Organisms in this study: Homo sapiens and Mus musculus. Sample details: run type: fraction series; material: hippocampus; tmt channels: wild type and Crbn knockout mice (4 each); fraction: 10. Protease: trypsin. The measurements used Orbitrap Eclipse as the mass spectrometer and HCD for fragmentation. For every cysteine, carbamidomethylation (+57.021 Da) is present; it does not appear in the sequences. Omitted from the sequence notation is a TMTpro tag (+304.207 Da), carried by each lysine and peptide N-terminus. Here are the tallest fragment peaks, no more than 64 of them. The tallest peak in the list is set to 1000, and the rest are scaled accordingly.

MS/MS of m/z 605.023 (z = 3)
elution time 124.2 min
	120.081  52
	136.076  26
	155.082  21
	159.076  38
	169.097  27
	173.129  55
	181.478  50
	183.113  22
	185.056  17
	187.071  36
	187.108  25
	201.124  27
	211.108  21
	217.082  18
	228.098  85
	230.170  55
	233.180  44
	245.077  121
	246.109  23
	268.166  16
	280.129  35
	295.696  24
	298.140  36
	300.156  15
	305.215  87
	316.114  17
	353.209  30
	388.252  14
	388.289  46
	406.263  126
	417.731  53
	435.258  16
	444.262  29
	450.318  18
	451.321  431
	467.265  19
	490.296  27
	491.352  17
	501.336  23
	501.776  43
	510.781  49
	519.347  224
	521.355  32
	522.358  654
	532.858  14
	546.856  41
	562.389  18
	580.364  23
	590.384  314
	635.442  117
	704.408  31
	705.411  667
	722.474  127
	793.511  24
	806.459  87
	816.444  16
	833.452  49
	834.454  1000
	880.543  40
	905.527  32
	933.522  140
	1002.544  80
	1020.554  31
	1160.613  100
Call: TLADEVSASLAK [0.99]
Mods: only the fixed ones | Chemical formula: C67[13C]14H139N15[15N]4O26 | Theoretical neutral mass: 1812.0490 Da | Explained intensity: 85% | Cleavages seen: 11 of 11 | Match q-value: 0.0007 | Precursor neutral mass: 1812.047 Da | Termini: one end was not made by the enzyme | Stretches of unproven order: none
Ion assignments:
451.321  y1
522.358  y2
635.442  y3
722.474  y4
793.511  y5
880.543  y6
704.408  y11++
406.263  b1
519.347  b2
590.384  b3
705.411  b4
834.454  b5
933.522  b6
1020.554  b7
388.252  y5-H2O++
501.336  b2-H2O
816.444  b5-H2O
1002.544  b7-H2O
1160.613  b9-H2O
491.352  a2
562.389  a3
806.459  a5
905.527  a6
159.076  int(SA)
169.097  int(VS-H2O)
173.129  int(SL-CO)
183.113  int(SL-H2O)
187.071  int(AD)
187.108  int(VS)
201.124  int(SL)
217.082  int(DE-CO)
228.098  int(SAS-H2O)
245.077  int(DE)
246.109  int(SAS)
300.156  int(LAD)
316.114  int(ADE)
305.215  tag ion